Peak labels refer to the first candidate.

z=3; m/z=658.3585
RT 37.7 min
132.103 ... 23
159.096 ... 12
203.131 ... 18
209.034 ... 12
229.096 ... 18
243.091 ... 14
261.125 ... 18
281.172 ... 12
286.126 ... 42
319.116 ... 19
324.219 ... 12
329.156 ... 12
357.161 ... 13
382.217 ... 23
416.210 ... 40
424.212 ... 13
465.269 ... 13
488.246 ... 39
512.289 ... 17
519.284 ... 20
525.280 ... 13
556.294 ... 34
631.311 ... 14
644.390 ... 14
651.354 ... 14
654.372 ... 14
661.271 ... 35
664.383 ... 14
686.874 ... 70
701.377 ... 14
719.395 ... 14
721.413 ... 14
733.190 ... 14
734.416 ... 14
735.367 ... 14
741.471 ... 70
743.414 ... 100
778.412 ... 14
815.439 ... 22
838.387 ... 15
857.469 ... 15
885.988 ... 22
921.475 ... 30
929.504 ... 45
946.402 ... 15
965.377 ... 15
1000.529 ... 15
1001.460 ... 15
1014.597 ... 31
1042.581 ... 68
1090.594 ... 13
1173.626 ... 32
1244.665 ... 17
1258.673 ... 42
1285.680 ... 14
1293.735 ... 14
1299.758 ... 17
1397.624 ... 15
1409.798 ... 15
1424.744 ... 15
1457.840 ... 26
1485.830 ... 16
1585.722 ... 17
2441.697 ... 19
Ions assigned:
132.103: y1 +L
203.131: y2 +A
488.246: y5 +PMG
719.395: b6
929.504: b8 +PL
465.269: b8++
1042.581: b9 +L
1173.626: b10 +M
651.354: b11++ +Q
686.874: b12++ +A
1485.830: b13 +L
743.414: b13++
857.469: b15++ +PM
885.988: b16++ +G
921.475: b17++ +A
1409.798: y14-NH3
701.377: b6-H2O
734.416: b13-H2O++
1014.597: a9
1457.840: a13
286.126: int PMG
357.161: int PMGA
654.372: int PLLMQA
Shortlist:
1. KMRMATPLLMQALPMGAL: high
Chemical formula: C86H153N23O21S4
Precursor error: +2.2 ppm
Matched intensity: 47%
Cleavages seen: 10 of 17
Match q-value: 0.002
Source protein: HLA class II histocompatibility antigen gamma chain (CD74, P04233)
Organism: Homo sapiens
Order not fixed by the main ion series: K1-T6, P7-L8, P14-M15

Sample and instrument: Sampled organism(s): Homo sapiens. Sample details: run type: fraction series; strain: IHW09093; material: HLA-homozygous B lymphoblastoid cells; medium: RPMI with 15% fetal bovine serum and sodium pyruvate; extract: HLA-DQ-bound peptides (SPVL3 antibody affinity eluate); fraction: RP-HPLC fraction 27. No protease digestion was performed before the peptides were measured. Instrument of acquisition: TripleTOF 5600.